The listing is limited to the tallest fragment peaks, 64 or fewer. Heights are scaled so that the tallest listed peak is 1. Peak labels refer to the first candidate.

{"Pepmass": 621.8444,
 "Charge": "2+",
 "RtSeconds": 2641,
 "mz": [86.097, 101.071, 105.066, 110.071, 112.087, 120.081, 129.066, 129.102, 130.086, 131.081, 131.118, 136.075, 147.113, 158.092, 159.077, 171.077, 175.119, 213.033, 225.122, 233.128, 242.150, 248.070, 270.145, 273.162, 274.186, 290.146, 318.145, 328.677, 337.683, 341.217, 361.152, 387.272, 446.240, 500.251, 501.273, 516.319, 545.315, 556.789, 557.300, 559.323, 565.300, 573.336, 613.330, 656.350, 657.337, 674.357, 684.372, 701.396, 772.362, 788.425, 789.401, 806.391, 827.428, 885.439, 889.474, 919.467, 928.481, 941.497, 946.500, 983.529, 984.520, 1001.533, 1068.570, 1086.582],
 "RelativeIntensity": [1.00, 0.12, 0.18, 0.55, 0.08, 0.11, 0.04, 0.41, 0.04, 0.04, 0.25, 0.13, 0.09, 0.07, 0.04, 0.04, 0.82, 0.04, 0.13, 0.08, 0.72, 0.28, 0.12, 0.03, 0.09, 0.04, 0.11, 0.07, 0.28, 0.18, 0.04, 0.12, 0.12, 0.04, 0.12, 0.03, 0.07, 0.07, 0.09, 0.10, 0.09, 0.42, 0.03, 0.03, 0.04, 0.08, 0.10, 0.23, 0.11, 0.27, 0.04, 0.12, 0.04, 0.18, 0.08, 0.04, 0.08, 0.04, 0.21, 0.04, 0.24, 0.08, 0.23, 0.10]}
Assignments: 175.119 (y1 +R), 290.146 (y2 +D), 545.315 (y4 +VR), 674.357 (y5 +E), 337.683 (y5 2+), 1001.533 (y8 +VLD), 501.273 (y8 2+), 565.300 (y9 2+ +Q), 242.150 (b2 +LQ), 341.217 (b3 +V), 1068.570 (b9), 158.092 (y1-NH3), 656.350 (y5-H2O), 657.337 (y5-NH3), 328.677 (y5-H2O 2+), 772.362 (y6-NH3), 885.439 (y7-NH3), 983.529 (y8-H2O), 984.520 (y8-NH3), 556.789 (y9-NH3 2+), 225.122 (b2-NH3), 613.330 (precursor-NH3 2+), 86.097 (imm L/I), 101.071 (imm Q), 112.087 (imm R-NH3)
Putative peptide: LQVLDEVRDR (confidence 99%)
PTMs: none
Calculated mass: 1241.6728 Da
Precursor mass error: +1.2 ppm
Cleavages seen: 7 of 9
Precursor neutral mass: 1241.674 Da
Stretches of unproven order: L4-D5, V7-R8

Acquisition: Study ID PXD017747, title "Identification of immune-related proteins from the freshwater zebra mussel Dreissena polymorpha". The sample was taken from Dreissena polymorpha. Proteolysis: trypsin. Note that the instrument was Q Exactive HF.